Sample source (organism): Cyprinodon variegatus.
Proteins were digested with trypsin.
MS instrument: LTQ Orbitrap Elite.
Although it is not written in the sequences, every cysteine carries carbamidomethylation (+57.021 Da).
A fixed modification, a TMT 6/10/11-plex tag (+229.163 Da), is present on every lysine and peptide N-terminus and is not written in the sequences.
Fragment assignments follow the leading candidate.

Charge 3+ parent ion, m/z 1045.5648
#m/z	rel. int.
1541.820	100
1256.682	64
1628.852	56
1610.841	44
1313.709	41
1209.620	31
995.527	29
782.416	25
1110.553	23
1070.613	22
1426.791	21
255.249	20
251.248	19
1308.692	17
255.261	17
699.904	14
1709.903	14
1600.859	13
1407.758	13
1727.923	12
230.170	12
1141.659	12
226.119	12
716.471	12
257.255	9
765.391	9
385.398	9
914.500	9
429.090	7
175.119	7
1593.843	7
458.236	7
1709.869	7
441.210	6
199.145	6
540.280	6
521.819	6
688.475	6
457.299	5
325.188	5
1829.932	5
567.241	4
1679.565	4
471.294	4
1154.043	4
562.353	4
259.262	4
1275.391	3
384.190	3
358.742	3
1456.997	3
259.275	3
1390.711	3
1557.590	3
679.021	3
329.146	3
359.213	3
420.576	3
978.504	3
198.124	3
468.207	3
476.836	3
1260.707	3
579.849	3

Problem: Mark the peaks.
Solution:
| m/z | ion |
|---|---|
| 175.12 | y1 +R |
| 458.24 | y4 +GPE |
| 782.42 | y7 +PQV |
| 995.53 | y9 +NV |
| 1110.55 | y10 +D |
| 1209.62 | y11 +V |
| 1308.69 | y12 +V |
| 1407.76 | y13 +V |
| 359.21 | b1 +E |
| 716.47 | b2 +K |
| 358.74 | b2^2 |
| 471.29 | b4^2 +PQ |
| 1141.66 | b6 +EA |
| 1256.68 | b7 +D |
| 1313.71 | b8 +G |
| 1426.79 | b9 +I |
| 1541.82 | b10 +D |
| 1628.85 | b11 +S |
| 1727.92 | b12 +V |
| 384.19 | y3-17 |
| 441.21 | y4-17 |
| 540.28 | y5-17 |
| 765.39 | y7-17 |
| 978.50 | y9-17 |
| 1610.84 | b11-18 |
| 1709.90 | b12-18 |
| 688.48 | a2 |
| 1600.86 | a11 |
| 198.12 | internal PQ-28 |
| 199.15 | internal VV |
| 226.12 | internal PQ |
| 325.19 | internal VPQ |
| 329.15 | internal QEA |
| 230.17 | whole tag |

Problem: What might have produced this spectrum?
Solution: EKPQEADGIDSVVVVDNVPQVGPER
Chance of being right: 99%

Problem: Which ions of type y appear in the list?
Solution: y1, y4, y7, y9, y10, y11, y12 and y13.